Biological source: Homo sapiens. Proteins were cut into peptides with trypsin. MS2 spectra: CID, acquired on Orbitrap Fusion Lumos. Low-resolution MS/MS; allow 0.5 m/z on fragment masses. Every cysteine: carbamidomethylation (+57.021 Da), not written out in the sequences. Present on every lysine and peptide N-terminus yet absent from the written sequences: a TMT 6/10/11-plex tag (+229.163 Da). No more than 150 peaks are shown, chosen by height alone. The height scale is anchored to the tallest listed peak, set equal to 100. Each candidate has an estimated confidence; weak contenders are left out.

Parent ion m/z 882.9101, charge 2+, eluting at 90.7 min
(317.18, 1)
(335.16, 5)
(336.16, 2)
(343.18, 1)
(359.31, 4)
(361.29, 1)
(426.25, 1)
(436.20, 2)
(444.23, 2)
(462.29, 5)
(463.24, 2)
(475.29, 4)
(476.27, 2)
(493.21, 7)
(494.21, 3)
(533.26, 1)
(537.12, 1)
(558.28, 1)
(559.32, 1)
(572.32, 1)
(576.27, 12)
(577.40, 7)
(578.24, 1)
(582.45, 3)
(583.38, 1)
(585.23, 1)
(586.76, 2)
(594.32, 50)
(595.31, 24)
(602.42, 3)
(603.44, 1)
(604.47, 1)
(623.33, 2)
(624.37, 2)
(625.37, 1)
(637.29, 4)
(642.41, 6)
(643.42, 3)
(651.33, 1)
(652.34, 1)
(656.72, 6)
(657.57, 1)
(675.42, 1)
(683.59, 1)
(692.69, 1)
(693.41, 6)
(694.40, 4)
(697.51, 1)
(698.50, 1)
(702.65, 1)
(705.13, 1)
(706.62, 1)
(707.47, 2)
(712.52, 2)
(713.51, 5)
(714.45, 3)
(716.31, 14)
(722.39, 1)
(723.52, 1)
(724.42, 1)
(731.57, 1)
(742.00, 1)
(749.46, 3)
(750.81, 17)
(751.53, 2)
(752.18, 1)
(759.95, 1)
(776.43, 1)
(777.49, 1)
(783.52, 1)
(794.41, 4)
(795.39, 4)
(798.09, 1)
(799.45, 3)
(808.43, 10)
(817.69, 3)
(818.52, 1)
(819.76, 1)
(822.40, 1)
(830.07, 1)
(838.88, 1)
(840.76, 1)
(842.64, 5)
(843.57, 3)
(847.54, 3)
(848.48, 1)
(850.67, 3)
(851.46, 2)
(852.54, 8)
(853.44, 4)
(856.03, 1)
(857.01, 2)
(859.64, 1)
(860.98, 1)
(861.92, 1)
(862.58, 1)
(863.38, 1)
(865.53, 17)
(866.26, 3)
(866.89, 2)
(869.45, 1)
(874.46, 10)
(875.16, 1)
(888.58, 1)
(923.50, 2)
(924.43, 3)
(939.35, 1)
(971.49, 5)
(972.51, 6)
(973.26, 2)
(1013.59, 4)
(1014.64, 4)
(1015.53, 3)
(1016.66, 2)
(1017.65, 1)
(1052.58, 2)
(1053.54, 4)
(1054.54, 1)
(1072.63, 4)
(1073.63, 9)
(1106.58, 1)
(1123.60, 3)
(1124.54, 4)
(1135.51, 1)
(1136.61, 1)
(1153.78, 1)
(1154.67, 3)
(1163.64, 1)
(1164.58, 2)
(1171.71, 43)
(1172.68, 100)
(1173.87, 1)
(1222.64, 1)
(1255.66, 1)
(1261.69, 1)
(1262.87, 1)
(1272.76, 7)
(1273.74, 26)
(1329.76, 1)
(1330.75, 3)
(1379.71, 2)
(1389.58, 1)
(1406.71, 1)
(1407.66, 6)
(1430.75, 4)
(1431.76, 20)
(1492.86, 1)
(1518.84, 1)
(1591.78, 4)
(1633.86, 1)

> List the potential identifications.
#1 EPWAEETVTGTSDN - 99%

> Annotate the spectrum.
- y3+, 335.16
- y4+, 436.20
- y5+, 493.21
- y6+, 594.32
- y7+, 693.41
- y8+, 794.41
- y10+, 1052.58
- y11+, 1123.60
- b1+, 359.31
- b3+, 642.41
- b4+, 713.51
- b5+, 842.64
- b6+, 971.49
- b7+, 1072.63
- b8+, 1171.71
- b9+, 1272.76
- b11+, 1430.75
- y5-H2O+, 475.29
- y6-H2O+, 576.27
- y6+ 13C, 595.31
- b4+ 13C, 714.45
- b5+ 13C, 843.57

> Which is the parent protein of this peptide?
Ras and Rab interactor-like protein (RINL, Q6ZS11), residues 553 to 566.

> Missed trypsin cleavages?
No missed cleavages.

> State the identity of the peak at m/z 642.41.
m/z 642.41 represents b3+, namely the first 3 residues (EPW), charge 1+.

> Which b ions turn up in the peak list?
b1, b3, b4, b5, b6, b7, b8, b9 and b11.